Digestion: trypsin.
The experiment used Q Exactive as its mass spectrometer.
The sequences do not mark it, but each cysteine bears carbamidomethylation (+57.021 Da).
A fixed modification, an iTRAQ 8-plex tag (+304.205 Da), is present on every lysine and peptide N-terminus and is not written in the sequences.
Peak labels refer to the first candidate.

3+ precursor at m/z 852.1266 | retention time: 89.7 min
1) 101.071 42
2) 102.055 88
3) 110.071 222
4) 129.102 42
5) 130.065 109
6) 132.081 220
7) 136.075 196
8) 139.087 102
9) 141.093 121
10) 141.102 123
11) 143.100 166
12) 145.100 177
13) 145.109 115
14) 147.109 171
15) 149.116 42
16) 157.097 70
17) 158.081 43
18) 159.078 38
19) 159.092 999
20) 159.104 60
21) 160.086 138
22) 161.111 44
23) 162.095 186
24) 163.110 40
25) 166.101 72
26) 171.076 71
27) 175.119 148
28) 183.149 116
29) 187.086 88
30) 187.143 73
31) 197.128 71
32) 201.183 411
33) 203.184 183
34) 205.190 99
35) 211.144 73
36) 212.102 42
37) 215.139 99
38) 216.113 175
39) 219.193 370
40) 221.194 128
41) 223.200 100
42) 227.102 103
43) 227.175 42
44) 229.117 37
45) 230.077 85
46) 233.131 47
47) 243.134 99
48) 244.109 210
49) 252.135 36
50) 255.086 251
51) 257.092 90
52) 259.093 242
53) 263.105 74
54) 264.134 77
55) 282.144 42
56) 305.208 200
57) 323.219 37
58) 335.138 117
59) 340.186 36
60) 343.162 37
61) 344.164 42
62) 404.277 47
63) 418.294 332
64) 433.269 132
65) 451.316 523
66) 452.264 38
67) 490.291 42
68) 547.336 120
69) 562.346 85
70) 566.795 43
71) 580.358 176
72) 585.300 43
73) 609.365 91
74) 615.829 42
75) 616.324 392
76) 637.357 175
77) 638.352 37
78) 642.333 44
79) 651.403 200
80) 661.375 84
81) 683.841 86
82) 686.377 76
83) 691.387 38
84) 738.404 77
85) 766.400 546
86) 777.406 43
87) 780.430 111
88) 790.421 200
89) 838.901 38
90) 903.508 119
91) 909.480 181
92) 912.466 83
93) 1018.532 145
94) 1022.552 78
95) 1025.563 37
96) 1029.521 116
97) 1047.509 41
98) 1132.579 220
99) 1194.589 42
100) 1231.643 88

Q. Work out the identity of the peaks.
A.
mz,ion
451.316,y1
418.294,b1
1132.579,b7
790.421,b4
909.480,y5
580.358,y2
1018.532,b6
547.336,b2
903.508,b5
780.430,y4
1231.643,b8
102.055,immonium E
562.346,y2-H2O
661.375,b3
1022.552,y6
343.162,int. LDN

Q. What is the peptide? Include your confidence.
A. LQ[Deamidated]NELDNVSTLLEEAEK
Confidence: 90%
Alternatives: LQN[Deamidated]ELDNVSTLLEEAEK, 5%
Same sequence; the site is what is uncertain.